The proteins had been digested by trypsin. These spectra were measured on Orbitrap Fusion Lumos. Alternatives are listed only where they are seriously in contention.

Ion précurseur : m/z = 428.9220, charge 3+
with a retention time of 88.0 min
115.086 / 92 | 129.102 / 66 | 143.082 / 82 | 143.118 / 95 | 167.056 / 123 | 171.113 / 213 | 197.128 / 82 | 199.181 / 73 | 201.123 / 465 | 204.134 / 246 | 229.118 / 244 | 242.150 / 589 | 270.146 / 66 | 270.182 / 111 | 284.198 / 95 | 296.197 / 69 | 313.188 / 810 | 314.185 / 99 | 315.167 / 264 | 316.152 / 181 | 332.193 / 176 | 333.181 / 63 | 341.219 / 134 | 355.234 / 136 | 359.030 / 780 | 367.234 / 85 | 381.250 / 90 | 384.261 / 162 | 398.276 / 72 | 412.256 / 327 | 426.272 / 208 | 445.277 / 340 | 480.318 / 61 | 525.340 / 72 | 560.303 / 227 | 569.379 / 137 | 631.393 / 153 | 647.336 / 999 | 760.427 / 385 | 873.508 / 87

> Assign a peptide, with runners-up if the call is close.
{"AAVAVLISDLQGK": "99%"}

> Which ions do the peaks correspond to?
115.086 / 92 [a2] | 129.102 / 66 [y1-H2O] | 143.082 / 82 [b2] | 143.118 / 95 [int(AV-CO)] | 167.056 / 123 [unknown] | 171.113 / 213 [int(AV)] | 197.128 / 82 [unknown] | 199.181 / 73 [unknown] | 201.123 / 465 [int(IS)] | 204.134 / 246 [y2] | 229.118 / 244 [int(DL)] | 242.150 / 589 [b3] | 270.146 / 66 [unknown] | 270.182 / 111 [int(VAV)] | 284.198 / 95 [int(AVL)] | 296.197 / 69 [unknown] | 313.188 / 810 [b4] | 314.185 / 99 [y3-H2O] | 315.167 / 264 [y3-NH3] | 316.152 / 181 [int(ISD)] | 332.193 / 176 [y3] | 333.181 / 63 [unknown] | 341.219 / 134 [int(AVAV)] | 355.234 / 136 [unknown] | 359.030 / 780 [unknown] | 367.234 / 85 [unknown] | 381.250 / 90 [unknown] | 384.261 / 162 [a5] | 398.276 / 72 [unknown] | 412.256 / 327 [b5] | 426.272 / 208 [unknown] | 445.277 / 340 [y4] | 480.318 / 61 [unknown] | 525.340 / 72 [b6] | 560.303 / 227 [y5] | 569.379 / 137 [unknown] | 631.393 / 153 [unknown] | 647.336 / 999 [y6] | 760.427 / 385 [y7] | 873.508 / 87 [y8]